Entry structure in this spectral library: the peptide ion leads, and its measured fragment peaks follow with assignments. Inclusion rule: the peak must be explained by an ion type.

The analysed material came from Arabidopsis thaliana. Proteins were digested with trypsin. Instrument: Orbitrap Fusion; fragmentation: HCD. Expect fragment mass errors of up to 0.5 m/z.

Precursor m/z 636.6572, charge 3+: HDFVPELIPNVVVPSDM
(253.12 13) [b2]
(265.12 26) [y2]
(363.27 14) [b6^2]
(382.22 32) [b3-H2O]
(383.20 9) [b3-H2O iso1]
(400.21 38) [b3]
(401.31 14) [b3 iso1]
(420.13 10) [b7^2]
(449.19 77) [y4]
(481.23 15) [b4-H2O]
(499.37 80) [b4]
(500.34 29) [b4 iso1]
(631.46 16) [b11^2]
(725.49 67) [b6]
(838.55 73) [b7]
(951.59 100) [b8]
(952.73 44) [b8 iso1]
Certainty: 99%

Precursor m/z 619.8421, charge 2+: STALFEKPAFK
(242.15 93) [b3-H2O]
(260.16 43) [b3]
(294.26 13) [y2]
(345.25 12) [a4]
(355.33 5) [b4-H2O]
(365.25 5) [y3]
(373.29 16) [b4]
(433.78 20) [y7^2]
(444.36 11) [y4-H2O]
(462.33 90) [y4]
(463.42 18) [y4 iso1]
(490.52 28) [y8^2]
(502.37 5) [b5-H2O]
(526.19 28) [y9^2]
(573.41 12) [y5-NH3]
(590.48 32) [y5]
(591.47 11) [y5 iso1]
(701.58 7) [y6-H2O]
(719.59 52) [y6]
(720.59 30) [y6 iso1]
(848.62 8) [y7-H2O]
(866.67 100) [y7]
(867.61 47) [y7 iso1]
(945.71 4) [b9]
(979.85 38) [y8]
(980.80 17) [y8 iso1]
(1050.83 35) [y9]
(1051.78 19) [y9 iso1]
Certainty: 99%